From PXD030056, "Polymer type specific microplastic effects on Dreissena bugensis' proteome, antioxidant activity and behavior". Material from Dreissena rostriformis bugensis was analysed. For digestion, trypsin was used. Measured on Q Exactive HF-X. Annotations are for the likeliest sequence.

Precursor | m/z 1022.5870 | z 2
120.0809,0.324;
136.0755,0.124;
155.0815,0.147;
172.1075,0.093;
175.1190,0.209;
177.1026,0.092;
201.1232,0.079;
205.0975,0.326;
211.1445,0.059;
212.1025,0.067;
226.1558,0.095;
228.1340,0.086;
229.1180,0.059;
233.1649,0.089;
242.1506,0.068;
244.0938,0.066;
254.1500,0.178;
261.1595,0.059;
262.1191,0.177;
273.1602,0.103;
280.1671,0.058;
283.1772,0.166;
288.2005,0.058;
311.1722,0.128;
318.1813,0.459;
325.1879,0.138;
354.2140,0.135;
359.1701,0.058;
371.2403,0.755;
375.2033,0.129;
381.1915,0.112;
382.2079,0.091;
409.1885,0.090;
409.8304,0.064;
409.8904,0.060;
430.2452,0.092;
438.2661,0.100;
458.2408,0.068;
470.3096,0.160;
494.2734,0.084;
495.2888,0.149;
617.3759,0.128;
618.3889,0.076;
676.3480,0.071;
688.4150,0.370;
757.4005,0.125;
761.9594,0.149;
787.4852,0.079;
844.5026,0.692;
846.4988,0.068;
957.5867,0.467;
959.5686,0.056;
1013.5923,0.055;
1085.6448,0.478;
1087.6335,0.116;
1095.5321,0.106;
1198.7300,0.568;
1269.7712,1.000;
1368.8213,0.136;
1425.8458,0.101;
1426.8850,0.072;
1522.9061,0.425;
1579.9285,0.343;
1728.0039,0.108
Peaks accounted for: 175.1190 is y1 | 371.2403 is y3 | 470.3096 is y4 | 617.3759 is y5 | 688.4150 is y6 | 787.4852 is y7 | 844.5026 is y8 | 957.5867 is y9 | 1085.6448 is y10 | 1198.7300 is y11 | 1269.7712 is y12 | 1368.8213 is y13 | 1425.8458 is y14 | 1522.9061 is y15 | 761.9594 is y15++ | 1579.9285 is y16 | 205.0975 is b2 | 318.1813 is b3 | 676.3480 is b7 | 354.2140 is y3-NH3 | 757.4005 is b8-H2O | 177.1026 is a2 | 1013.5923 is precursor-H2O++ | 155.0815 is GP internal | 212.1025 is GPG internal | 228.1340 is GVA internal | 233.1649 is FL-CO internal | 242.1506 is LQ internal | 254.1500 is PGV internal | 261.1595 is FL internal | 311.1722 is GPGV internal | 325.1879 is PGVA internal | 359.1701 is FGPG internal | 375.2033 is GVAF internal | 120.0809 is imm F
Proposed sequence: GFLFGPGVALQLGVAFVPVR (confidence 99%)
Molecular formula: C100H154N24O22
From protein: Adenine phosphoribosyltransferase (DPMN_176560, A0A9D4IJR2)
Measured neutral mass: 2043.159 Da
Residues the ladder does not order: G1-F2, P18-V19